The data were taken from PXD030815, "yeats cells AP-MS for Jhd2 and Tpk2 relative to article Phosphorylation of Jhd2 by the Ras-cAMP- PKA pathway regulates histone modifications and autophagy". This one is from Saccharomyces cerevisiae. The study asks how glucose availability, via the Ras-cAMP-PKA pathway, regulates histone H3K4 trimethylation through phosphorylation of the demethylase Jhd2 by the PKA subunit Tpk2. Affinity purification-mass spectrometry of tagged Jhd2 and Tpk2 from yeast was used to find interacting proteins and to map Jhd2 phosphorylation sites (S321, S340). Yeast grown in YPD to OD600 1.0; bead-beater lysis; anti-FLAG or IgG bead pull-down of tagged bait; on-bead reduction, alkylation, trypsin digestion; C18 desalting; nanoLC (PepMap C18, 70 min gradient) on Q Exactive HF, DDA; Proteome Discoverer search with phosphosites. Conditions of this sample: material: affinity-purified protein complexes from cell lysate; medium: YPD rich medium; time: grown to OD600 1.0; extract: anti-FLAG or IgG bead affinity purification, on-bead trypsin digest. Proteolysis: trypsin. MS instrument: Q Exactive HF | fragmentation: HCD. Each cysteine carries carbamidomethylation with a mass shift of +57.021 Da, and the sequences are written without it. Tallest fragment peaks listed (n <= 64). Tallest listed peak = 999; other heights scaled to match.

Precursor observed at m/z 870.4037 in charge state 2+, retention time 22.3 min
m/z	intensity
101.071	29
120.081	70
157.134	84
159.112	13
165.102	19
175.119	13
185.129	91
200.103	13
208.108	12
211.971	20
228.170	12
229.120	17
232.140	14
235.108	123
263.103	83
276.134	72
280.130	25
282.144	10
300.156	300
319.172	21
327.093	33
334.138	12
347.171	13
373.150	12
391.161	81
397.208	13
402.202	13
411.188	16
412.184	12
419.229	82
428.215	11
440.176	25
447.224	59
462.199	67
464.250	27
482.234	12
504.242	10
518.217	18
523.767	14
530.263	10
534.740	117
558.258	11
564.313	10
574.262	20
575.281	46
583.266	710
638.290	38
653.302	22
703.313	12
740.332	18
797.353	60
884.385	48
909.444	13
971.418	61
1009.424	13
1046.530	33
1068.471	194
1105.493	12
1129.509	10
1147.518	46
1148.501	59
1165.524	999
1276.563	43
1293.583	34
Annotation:
175.119 y1+ +R
232.140 y2+ +G
319.172 y3+ +S
482.234 y4+ +Y
653.302 y6+ +GN
740.332 y7+ +S
797.353 y8+ +G
884.385 y9+ +S
971.418 y10+ +S
1068.471 y11+ +P
534.740 y11++
1165.524 y12+ +P
583.266 y12++
1293.583 y13+ +Q
185.129 b2+ +AL
300.156 b3+ +D
447.224 b4+ +F
575.281 b5+ +Q
1147.518 y12-H2O+
1148.501 y12-NH3+
574.262 y12-H2O++
1276.563 y13-NH3+
638.290 y13-H2O++
282.144 b3-H2O+
558.258 b5-NH3+
157.134 a2+
419.229 a4+
229.120 LD internal
235.108 DF-CO internal
263.103 DF internal
276.134 FQ internal
391.161 DFQ internal
504.242 LDFQ internal
101.071 immonium Q
120.081 immonium F
Interpretation: ALDFQPPSSGSGNYSGR (99%)
Modified residues: none
Monoisotopic mass: 1738.7911 Da
Intensity explained: 88%
Bonds covered: 14 of 16
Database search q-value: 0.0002
Neutral mass: 1738.793 Da
Specificity: one end was not made by the enzyme